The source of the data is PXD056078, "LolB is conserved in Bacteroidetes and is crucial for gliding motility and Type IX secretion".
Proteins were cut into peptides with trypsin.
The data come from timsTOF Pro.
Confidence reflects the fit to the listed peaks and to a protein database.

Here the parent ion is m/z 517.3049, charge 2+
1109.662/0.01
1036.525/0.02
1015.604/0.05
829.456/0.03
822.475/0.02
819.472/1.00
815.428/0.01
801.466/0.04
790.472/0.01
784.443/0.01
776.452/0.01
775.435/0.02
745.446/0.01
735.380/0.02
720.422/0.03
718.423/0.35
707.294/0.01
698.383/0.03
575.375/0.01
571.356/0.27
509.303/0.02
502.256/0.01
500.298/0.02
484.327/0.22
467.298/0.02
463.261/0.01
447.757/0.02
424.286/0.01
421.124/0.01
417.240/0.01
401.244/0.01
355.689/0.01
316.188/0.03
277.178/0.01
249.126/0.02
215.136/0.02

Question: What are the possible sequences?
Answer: TITFSPVLR (prob. 0.99)

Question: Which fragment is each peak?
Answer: b2 = 215.136, y5-18^2 = 277.178, b3 = 316.188, b4 = 463.261, y4-17 = 467.298, y4 = 484.327, y5 = 571.356, y6 = 718.423, y7-18 = 801.466, y7 = 819.472

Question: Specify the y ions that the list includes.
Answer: y4, y5, y6 and y7.